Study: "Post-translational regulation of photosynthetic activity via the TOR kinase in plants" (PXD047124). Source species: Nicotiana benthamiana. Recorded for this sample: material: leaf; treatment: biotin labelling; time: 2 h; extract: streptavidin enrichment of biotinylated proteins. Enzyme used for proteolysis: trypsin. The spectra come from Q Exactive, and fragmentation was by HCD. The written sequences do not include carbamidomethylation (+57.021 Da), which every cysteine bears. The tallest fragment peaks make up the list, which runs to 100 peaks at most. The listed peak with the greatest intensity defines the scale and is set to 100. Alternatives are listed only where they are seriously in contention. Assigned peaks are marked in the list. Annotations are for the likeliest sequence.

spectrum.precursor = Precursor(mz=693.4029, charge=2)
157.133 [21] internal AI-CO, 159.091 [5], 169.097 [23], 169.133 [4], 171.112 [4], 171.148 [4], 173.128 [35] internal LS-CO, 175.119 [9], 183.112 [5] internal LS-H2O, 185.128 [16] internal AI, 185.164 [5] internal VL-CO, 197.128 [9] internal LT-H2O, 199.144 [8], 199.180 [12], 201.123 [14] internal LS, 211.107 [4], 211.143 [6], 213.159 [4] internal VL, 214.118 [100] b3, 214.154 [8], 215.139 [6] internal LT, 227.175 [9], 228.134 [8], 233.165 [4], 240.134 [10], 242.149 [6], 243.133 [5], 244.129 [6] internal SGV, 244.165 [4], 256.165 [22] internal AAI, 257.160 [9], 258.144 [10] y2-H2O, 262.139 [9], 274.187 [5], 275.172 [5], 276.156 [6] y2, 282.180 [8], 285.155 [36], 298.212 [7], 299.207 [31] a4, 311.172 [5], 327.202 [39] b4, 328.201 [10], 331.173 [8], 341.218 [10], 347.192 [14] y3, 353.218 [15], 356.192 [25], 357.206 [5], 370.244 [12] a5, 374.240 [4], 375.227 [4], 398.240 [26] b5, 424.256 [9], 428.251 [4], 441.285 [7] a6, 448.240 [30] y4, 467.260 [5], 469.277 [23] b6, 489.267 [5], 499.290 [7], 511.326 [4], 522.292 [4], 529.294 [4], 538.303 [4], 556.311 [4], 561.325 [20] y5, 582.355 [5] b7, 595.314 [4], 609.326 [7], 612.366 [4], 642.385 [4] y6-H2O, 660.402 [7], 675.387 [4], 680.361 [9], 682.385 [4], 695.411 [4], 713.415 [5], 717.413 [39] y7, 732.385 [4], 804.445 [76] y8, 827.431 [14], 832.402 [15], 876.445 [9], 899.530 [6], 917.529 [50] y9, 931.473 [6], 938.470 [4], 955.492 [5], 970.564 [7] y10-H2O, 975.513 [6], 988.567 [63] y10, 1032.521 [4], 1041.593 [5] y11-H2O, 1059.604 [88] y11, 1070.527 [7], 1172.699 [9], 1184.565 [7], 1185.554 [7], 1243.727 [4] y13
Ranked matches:
1. AAAIAALSGVLTAEK (confident)
Modified residues: none
Molecular formula: C61H108N16O20
Monoisotopic mass: 1384.7926 Da
Precursor mass error: -1.0 ppm
Cleavages seen: 11 of 14
Observed mass: 1384.791 Da
Order not fixed by the main ion series: G9-V10, E14-K15